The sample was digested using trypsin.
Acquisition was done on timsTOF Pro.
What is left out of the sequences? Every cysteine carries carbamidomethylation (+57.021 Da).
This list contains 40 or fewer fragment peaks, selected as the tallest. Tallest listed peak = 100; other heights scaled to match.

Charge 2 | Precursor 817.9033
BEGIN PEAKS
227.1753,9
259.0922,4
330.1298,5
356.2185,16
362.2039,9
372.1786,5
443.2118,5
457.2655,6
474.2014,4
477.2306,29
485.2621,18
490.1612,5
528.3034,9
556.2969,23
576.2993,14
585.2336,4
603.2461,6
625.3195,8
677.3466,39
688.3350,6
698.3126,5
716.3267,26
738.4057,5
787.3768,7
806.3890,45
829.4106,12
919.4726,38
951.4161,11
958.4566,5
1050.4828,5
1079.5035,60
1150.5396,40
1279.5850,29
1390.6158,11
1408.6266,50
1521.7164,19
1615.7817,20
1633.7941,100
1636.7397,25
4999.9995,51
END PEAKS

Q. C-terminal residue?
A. Lysine (K)

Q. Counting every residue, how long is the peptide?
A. 14 residues long.

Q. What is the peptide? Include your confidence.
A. LLEEACIETVDSQK
Probability: 99%

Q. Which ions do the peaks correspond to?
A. b2 = 227.18, internal EE = 259.09, internal EEA = 330.13, b3 = 356.22, y3 = 362.20, internal LEE = 372.18, internal LEEA = 443.21, a4 = 457.27, internal EACI = 474.20, y4 = 477.23, b4 = 485.26, internal EEAC = 490.16, a5 = 528.30, b5 = 556.30, y5 = 576.30, y6 = 677.35, a6 = 688.34, b6-H2O = 698.31, b6 = 716.33, y7 = 806.39, b7 = 829.41, y8 = 919.47, b8 = 958.46, y9 = 1079.50, y10 = 1150.54, y11 = 1279.59, y12-H2O = 1390.62, y12 = 1408.63, y13 = 1521.72

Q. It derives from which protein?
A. Isocitrate dehydrogenase [NADP] (OXD698_LOCUS31375, A0A819QI66, Adineta steineri), residues 375 to 388 (not unique: other genes encoding it, 3).

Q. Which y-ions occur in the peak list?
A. y3, y4, y5, y6, y7, y8, y9, y10, y11, y12 and y13.

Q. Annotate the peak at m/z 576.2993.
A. Assignment for m/z 576.2993: y5, i.e. the last 5 residues (VDSQK), charge 1+.

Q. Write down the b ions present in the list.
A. b2, b3, b4, b5, b6, b7 and b8.